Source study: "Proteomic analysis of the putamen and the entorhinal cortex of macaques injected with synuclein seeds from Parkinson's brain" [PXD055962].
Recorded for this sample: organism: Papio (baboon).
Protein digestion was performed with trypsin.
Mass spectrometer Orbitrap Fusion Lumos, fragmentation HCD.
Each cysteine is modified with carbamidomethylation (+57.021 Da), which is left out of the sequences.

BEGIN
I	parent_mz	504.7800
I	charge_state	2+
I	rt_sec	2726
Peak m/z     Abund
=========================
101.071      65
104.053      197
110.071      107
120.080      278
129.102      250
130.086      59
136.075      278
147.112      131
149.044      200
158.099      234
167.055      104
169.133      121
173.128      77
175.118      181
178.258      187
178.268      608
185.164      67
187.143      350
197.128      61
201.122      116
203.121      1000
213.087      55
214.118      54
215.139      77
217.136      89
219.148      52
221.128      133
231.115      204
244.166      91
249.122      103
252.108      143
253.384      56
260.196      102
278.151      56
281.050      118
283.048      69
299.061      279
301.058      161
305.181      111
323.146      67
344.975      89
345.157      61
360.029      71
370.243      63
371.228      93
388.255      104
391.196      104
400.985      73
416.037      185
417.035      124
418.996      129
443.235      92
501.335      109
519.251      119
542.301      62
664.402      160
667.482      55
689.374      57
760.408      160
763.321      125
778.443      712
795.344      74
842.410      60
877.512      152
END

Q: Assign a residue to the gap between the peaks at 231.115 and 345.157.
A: A residue mass of 114.043, that of asparagine (N), matches the observed gap of 114.042.

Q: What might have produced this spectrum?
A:
#1 MVNYIQLK	99%

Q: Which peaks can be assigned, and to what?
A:
Imm-Q	101.07
Imm-M	104.05
y1-H2O	129.10
y1-NH3	130.09
Imm-Y	136.08
y1	147.11
a2	203.12
b2	231.12
y2	260.20
b3	345.16
y3-H2O	370.24
y3-NH3	371.23
y3	388.26
internal-NYI	391.20
y4	501.34
internal-NYIQ	519.25
y5	664.40
y6	778.44
y7	877.51

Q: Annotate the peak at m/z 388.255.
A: m/z 388.255 is y3: the last 3 residues (QLK), charge 1+.

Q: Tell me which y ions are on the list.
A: y1, y2, y3, y4, y5, y6 and y7.

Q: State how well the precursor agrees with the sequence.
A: The m/z should be 504.7810 in theory, so the error is -1.9 ppm.

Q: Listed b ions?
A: b2 and b3.